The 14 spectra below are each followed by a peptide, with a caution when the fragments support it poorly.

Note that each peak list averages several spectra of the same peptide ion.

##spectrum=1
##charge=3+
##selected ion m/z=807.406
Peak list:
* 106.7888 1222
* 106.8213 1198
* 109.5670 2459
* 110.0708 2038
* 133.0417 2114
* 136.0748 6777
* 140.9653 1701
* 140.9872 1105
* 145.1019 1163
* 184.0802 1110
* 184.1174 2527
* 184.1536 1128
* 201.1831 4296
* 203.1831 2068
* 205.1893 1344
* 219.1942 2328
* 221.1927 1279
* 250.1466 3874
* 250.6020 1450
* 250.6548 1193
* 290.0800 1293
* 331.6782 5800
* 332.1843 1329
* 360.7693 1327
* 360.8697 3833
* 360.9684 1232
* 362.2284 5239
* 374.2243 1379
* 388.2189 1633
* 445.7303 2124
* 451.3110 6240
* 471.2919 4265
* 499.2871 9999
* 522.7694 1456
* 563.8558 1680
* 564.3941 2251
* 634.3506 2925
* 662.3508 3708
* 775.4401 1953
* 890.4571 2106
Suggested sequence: [iTRAQ8plex]-GHYLN[Deamidated]ATAGTC[Carbamidomethyl]EEM[Oxidation]IK[iTRAQ8plex]
Estimated probability: 0.90
Order not shown by the fragments: A6-M14
Fragment annotation: 110.0708 = imm. H, 133.0417 = imm. C(cam), 136.0748 = imm. Y, 250.1466 = b2++, 290.0800 = C[Carbamidomethyl]E internal, 331.6782 = b3++, 332.1843 = b3++ isotope, 362.2284 = b1, 388.2189 = b4++, 445.7303 = b5++, 451.3110 = y1, 471.2919 = a2, 499.2871 = b2, 522.7694 = b7-H2O++, 564.3941 = y2, 634.3506 = a3, 662.3508 = b3, 775.4401 = b4, 890.4571 = b5

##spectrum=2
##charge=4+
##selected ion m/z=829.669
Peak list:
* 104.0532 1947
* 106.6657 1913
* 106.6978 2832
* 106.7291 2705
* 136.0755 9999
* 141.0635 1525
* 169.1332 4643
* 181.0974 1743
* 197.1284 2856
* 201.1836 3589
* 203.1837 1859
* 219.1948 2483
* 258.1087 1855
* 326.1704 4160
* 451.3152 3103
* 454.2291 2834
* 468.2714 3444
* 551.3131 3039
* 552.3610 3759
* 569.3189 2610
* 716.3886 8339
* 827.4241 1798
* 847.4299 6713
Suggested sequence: [iTRAQ8plex]-YTFMYQEPMPVEQLVQSLC[Carbamidomethyl]DTK[iTRAQ8plex]
Estimated probability: 0.90
Protein's organism: Arabidopsis thaliana
Order not shown by the fragments: Y5-L18, C19-D20
Fragment annotation: 104.0532 = imm. M, 136.0755 = imm. Y, 169.1332 = PV-CO internal, 197.1284 = PV internal, 258.1087 = QE internal, 326.1704 = PVE internal, 451.3152 = y1, 454.2291 = PVEQ internal, 468.2714 = b1, 551.3131 = b2-H2O, 552.3610 = y2, 569.3189 = b2, 716.3886 = b3, 827.4241 = y4, 847.4299 = b4

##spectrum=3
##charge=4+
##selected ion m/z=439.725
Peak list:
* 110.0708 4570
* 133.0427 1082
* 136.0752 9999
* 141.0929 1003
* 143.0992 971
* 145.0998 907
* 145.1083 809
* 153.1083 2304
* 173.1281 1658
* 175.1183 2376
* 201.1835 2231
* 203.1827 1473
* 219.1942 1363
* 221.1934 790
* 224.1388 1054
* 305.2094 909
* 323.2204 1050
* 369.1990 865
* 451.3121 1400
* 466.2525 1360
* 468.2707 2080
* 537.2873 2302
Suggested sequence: [iTRAQ8plex]-YYC[Carbamidomethyl]TVIDAPGHR
Estimated probability: 0.90
Order not shown by the fragments: Y2-D7, G10-H11
Fragment annotation: 110.0708 = imm. H, 133.0427 = imm. C(cam), 136.0752 = imm. Y, 175.1183 = y1, 305.2094 = whole tag, 369.1990 = y3, 466.2525 = y4, 468.2707 = b1, 537.2873 = y5

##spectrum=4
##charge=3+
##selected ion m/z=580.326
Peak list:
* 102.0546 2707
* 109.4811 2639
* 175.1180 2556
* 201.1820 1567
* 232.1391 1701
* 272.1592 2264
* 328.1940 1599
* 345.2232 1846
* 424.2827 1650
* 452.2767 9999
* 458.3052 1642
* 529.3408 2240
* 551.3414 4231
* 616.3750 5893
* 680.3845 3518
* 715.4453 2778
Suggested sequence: [iTRAQ8plex]-FVQ[Deamidated]AGSEVSALLGR
Estimated probability: 0.99
Protein's organism: Arabidopsis thaliana
Order not shown by the fragments: A4-E7
Fragment annotation: 102.0546 = imm. E, 175.1180 = y1, 232.1391 = y2, 272.1592 = SAL internal, 328.1940 = y3-NH3, 345.2232 = y3, 424.2827 = a1, 452.2767 = b1, 458.3052 = y4, 529.3408 = y5, 551.3414 = b2, 616.3750 = y6, 680.3845 = b3, 715.4453 = y7

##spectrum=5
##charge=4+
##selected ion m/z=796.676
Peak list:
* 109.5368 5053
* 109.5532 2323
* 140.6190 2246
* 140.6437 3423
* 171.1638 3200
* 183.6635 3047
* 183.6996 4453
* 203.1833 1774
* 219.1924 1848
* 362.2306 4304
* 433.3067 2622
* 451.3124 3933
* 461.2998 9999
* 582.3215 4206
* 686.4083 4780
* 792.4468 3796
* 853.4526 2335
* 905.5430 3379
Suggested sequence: [iTRAQ8plex]-GVPQITVC[Carbamidomethyl]FDIDANGILNVSAEDK[iTRAQ8plex]
Estimated probability: 0.60
Fragment annotation: 362.2306 = b1, 433.3067 = a2, 451.3124 = y1, 461.2998 = b2, 686.4083 = b4, 853.4526 = y5

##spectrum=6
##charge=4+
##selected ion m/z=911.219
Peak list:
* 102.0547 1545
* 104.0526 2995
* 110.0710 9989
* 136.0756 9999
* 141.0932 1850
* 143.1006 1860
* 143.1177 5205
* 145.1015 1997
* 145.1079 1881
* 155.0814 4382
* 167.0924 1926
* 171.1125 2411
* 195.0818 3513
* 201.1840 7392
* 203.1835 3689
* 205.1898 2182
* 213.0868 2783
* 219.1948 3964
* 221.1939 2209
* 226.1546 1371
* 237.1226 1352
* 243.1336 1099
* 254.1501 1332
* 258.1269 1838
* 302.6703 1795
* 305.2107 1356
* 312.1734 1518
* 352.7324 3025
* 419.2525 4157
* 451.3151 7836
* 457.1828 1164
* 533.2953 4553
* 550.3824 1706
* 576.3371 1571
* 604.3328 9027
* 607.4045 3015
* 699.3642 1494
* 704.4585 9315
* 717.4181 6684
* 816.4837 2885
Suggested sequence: [iTRAQ8plex]-NNAIVC[Carbamidomethyl]NIGHFDNEIDMLGLETYPGVK[iTRAQ8plex]
Estimated probability: 0.90
Order not shown by the fragments: C6-H10, F11-Y23
Fragment annotation: 102.0547 = imm. E, 104.0526 = imm. M, 110.0710 = imm. H, 136.0756 = imm. Y, 143.1177 = IG-CO internal, 155.0814 = PG internal, 171.1125 = IG internal, 243.1336 = EI internal, 254.1501 = PGV internal, 305.2107 = whole tag, 352.7324 = y4++, 419.2525 = b1, 451.3151 = y1, 457.1828 = GHFD internal, 533.2953 = b2, 550.3824 = y2, 576.3371 = a3, 604.3328 = b3, 607.4045 = y3, 699.3642 = b10++, 704.4585 = y4, 717.4181 = b4, 816.4837 = b5

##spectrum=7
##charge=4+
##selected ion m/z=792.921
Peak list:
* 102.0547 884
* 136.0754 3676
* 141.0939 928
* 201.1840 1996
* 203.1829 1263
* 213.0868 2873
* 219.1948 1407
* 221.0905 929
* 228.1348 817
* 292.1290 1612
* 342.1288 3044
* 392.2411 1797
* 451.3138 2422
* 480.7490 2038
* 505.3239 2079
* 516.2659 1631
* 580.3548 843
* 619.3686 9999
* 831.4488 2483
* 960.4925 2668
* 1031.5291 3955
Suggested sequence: [iTRAQ8plex]-SINPDEAVAYGAAVQGAILSGEGNEK[iTRAQ8plex]
Estimated probability: 0.90
Protein's organism: Arabidopsis thaliana
Order not shown by the fragments: P4-D5, V8-N24
Fragment annotation: 102.0547 = imm. E, 136.0754 = imm. Y, 213.0868 = PD internal, 221.0905 = YG internal, 228.1348 = IN internal, 292.1290 = AYG internal, 342.1288 = PDE internal, 392.2411 = b1, 451.3138 = y1, 505.3239 = b2, 580.3548 = y2, 619.3686 = b3, 831.4488 = b5, 960.4925 = b6, 1031.5291 = b7

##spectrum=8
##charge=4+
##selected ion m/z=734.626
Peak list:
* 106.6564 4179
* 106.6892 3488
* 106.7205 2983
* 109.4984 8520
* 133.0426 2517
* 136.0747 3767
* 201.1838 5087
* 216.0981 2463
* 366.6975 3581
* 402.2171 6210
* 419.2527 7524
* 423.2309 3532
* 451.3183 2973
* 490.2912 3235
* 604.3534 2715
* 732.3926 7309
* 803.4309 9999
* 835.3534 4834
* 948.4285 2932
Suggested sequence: [iTRAQ8plex]-NAQNAILSGC[Carbamidomethyl]SAGALAAILHC[Carbamidomethyl]DTFR
Estimated probability: 0.90
Protein's organism: Arabidopsis thaliana
Order not shown by the fragments: Q3-N4, I6-I18, H20-D22, T23-R25
Fragment annotation: 133.0426 = imm. C(cam), 216.0981 = SAG internal, 419.2527 = b1, 423.2309 = y3, 490.2912 = b2, 732.3926 = b4, 803.4309 = b5, 835.3534 = y6, 948.4285 = y7

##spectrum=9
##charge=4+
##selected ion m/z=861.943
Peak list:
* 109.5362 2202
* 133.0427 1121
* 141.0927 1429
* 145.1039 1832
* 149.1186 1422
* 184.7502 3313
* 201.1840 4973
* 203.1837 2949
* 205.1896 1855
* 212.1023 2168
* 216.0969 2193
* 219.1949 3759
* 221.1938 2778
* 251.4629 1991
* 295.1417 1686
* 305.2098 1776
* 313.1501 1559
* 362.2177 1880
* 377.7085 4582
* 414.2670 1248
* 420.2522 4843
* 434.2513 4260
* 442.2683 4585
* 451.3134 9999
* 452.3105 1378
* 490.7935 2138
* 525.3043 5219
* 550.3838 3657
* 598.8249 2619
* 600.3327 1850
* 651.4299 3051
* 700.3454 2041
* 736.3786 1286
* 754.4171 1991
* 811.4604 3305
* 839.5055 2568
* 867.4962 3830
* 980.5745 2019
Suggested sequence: [iTRAQ8plex]-HTGPGILSM[Oxidation]ANAGPNTN[Deamidated]GSQFFIC[Carbamidomethyl]TVK[iTRAQ8plex]
Estimated probability: 0.50
Other possibilities: [iTRAQ8plex]-HTGPGILSM[Oxidation]AN[Deamidated]AGPNTNGSQFFIC[Carbamidomethyl]TVK[iTRAQ8plex] - 0.20; [iTRAQ8plex]-HTGPGILSM[Oxidation]ANAGPN[Deamidated]TNGSQFFIC[Carbamidomethyl]TVK[iTRAQ8plex] - 0.10; [iTRAQ8plex]-HTGPGILSM[Oxidation]ANAGPNTNGSQ[Deamidated]FFIC[Carbamidomethyl]TVK[iTRAQ8plex] - 0.10
Protein's organism: Arabidopsis thaliana
Fragment annotation, assuming the first: 133.0427 = imm. C(cam), 212.1023 = PN internal, 216.0969 = NT internal, 295.1417 = FF internal, 305.2098 = whole tag, 313.1501 = PNT internal, 377.7085 = b5++, 414.2670 = a1, 434.2513 = b6++, 442.2683 = b1, 451.3134 = y1, 452.3105 = y1 isotope, 490.7935 = b7++, 525.3043 = b2-H2O, 550.3838 = y2, 598.8249 = b9-H2O++, 600.3327 = b3, 651.4299 = y3, 754.4171 = b5, 811.4604 = y4, 839.5055 = a6, 867.4962 = b6, 980.5745 = b7

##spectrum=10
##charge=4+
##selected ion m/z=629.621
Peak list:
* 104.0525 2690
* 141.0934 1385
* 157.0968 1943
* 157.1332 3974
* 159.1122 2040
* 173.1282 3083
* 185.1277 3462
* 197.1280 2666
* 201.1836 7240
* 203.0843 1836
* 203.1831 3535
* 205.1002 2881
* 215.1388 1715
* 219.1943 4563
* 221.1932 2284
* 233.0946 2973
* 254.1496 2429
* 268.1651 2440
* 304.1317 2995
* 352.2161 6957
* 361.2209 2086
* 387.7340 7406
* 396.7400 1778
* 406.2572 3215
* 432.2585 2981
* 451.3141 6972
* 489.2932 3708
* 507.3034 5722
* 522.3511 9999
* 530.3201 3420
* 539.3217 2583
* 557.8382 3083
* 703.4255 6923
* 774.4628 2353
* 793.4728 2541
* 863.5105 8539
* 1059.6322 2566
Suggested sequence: [iTRAQ8plex]-TTLTAALTMALASIGSSVAK[iTRAQ8plex]
Estimated probability: 0.90
Protein's organism: Arabidopsis thaliana
Order not shown by the fragments: L3-A6, L7-V18
Fragment annotation: 104.0525 = imm. M, 304.1317 = TMA internal, 406.2572 = b1, 451.3141 = y1, 489.2932 = b2-H2O, 507.3034 = b2, 522.3511 = y2, 703.4255 = b4-H2O, 774.4628 = b5-H2O, 863.5105 = b6, 1059.6322 = b8-H2O

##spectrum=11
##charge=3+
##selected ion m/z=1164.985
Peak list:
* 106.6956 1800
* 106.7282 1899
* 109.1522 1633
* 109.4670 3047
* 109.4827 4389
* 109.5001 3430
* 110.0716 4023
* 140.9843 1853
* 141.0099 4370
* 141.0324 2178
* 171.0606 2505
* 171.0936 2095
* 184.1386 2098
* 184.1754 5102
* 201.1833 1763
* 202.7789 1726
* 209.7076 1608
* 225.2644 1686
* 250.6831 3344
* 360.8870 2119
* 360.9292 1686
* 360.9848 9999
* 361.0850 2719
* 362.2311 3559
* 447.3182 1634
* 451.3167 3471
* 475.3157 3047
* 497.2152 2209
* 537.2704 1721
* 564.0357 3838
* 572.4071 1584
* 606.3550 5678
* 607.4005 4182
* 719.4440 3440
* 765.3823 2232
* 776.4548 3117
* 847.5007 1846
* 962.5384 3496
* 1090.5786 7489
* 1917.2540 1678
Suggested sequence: [iTRAQ8plex]-GIMLGADQPVILHMLDIPPAAEALN[Deamidated]GVK[iTRAQ8plex]
Estimated probability: 0.90
Protein's organism: Arabidopsis thaliana
Order not shown by the fragments: P9-N25, G26-V27
Fragment annotation: 110.0716 = imm. H, 362.2311 = b1, 447.3182 = a2, 451.3167 = y1, 475.3157 = b2, 497.2152 = HMLD internal, 537.2704 = PPAAEA internal, 606.3550 = b3, 607.4005 = y3, 719.4440 = b4, 776.4548 = b5, 847.5007 = b6, 962.5384 = b7, 1090.5786 = b8

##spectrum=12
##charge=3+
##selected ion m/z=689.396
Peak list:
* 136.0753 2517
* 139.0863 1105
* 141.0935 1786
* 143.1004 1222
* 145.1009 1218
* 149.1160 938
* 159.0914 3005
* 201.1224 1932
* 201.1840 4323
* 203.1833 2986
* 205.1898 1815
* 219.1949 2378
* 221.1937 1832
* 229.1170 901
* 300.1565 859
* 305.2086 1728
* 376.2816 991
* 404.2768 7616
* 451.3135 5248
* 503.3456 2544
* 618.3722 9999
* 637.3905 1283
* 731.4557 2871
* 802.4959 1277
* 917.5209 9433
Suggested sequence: [iTRAQ8plex]-VVDLADIVANN[Deamidated]WK[iTRAQ8plex]
Estimated probability: 0.55
Other possibilities: [iTRAQ8plex]-VVDLADIVAN[Deamidated]NWK[iTRAQ8plex] - 0.45
Fragment annotation, assuming the first: 159.0914 = imm. W, 201.1224 = DL-CO internal, 229.1170 = DL internal, 300.1565 = DLA internal, 305.2086 = whole tag, 376.2816 = a1, 404.2768 = b1, 451.3135 = y1, 503.3456 = b2, 618.3722 = b3, 637.3905 = y2, 731.4557 = b4, 802.4959 = b5, 917.5209 = b6

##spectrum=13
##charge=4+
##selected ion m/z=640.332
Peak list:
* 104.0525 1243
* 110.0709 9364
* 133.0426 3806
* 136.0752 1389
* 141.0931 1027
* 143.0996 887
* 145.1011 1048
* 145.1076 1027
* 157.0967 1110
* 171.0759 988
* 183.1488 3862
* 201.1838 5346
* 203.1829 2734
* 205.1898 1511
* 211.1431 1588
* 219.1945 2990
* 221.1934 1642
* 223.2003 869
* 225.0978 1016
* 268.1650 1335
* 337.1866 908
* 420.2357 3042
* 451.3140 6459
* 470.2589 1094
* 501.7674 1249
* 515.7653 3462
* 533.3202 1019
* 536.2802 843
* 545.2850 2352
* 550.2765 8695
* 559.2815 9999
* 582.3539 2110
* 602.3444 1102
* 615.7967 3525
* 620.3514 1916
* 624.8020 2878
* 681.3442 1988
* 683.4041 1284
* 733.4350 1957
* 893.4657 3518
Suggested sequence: [iTRAQ8plex]-DLSLC[Carbamidomethyl]HSMIPLGSC[Carbamidomethyl]TMK[iTRAQ8plex]
Estimated probability: 0.99
Order not shown by the fragments: P10-C14
Fragment annotation: 104.0525 = imm. M, 110.0709 = imm. H, 133.0426 = imm. C(cam), 183.1488 = IP-CO internal, 211.1431 = IP internal, 225.0978 = HS internal, 268.1650 = PLG internal, 420.2357 = b1, 451.3140 = y1, 515.7653 = b6++, 533.3202 = b2, 550.2765 = b7-H2O++, 559.2815 = b7++, 582.3539 = y2, 602.3444 = b3-H2O, 615.7967 = b8-H2O++, 620.3514 = b3, 624.8020 = b8++, 681.3442 = b9++, 683.4041 = y3, 733.4350 = b4, 893.4657 = b5

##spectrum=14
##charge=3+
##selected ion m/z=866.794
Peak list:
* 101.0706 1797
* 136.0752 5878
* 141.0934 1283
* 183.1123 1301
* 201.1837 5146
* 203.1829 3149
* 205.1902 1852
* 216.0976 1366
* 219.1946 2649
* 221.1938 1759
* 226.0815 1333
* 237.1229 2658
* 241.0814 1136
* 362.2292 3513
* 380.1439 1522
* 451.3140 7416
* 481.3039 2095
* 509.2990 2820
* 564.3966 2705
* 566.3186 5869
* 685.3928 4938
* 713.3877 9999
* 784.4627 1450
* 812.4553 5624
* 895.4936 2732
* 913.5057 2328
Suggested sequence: [iTRAQ8plex]-GFGFVTYDSSQEVQNAIK[iTRAQ8plex]
Estimated probability: 0.90
Protein's organism: Arabidopsis thaliana
Order not shown by the fragments: Y7-A16
Fragment annotation: 101.0706 = imm. Q, 136.0752 = imm. Y, 216.0976 = SQ internal, 362.2292 = b1, 380.1439 = TYD internal, 451.3140 = y1, 481.3039 = a2, 509.2990 = b2, 564.3966 = y2, 566.3186 = b3, 685.3928 = a4, 713.3877 = b4, 784.4627 = a5, 812.4553 = b5, 895.4936 = b6-H2O, 913.5057 = b6

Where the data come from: Origin (species): Arabidopsis thaliana. Fragmentation = HCD.